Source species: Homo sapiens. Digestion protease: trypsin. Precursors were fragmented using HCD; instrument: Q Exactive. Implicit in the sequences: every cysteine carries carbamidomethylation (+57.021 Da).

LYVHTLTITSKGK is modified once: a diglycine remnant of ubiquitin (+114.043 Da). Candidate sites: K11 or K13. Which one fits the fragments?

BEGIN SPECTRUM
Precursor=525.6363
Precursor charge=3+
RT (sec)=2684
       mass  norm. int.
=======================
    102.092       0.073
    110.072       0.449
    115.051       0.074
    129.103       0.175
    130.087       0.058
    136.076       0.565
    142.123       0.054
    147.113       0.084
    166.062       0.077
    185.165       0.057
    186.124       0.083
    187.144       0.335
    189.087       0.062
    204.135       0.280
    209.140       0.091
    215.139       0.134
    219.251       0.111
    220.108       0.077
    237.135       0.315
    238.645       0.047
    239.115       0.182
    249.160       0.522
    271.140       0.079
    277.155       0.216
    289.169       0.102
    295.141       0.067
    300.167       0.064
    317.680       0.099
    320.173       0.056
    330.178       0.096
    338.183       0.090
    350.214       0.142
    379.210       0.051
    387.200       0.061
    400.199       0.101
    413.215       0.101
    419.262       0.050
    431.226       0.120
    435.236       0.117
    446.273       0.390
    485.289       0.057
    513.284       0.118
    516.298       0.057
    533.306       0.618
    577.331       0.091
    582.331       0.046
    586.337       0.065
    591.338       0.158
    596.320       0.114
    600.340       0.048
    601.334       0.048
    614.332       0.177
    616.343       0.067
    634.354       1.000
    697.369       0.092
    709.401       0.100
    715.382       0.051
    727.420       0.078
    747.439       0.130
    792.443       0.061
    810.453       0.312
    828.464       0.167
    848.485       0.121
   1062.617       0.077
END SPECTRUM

Looking at y1 at 147.113 and y2 at 204.135, the match is with K11, not with K13. Assigned site K11: LYVHTLTITSK[GG]GK.

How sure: firm, 99%
Peak labels:
147.113	y1
204.135	y2
446.273	y3
533.306	y4
634.354	y5
317.680	y5^2
747.439	y6
848.485	y7
1062.617	y9
600.340	y10^2
277.155	b2
513.284	b4
614.332	b5
727.420	b6
828.464	b7
129.103	y1-H2O
130.087	y1-NH3
186.124	y2-H2O
616.343	y5-H2O
591.338	y10-H2O^2
596.320	b5-H2O
709.401	b6-H2O
810.453	b7-H2O
249.160	a2
485.289	a4
586.337	a5
187.144	int. TL-CO
189.087	int. TS
209.140	int. VH-CO
215.139	int. TL
237.135	int. VH
239.115	int. HT
300.167	int. K[GG]G
320.173	int. VHT-H2O
330.178	int. SK[GG]
338.183	int. VHT
387.200	int. SK[GG]G
400.199	int. YVH
413.215	int. TSK[GG]-H2O
431.226	int. TSK[GG]
110.072	Imm-H
136.076	Imm-Y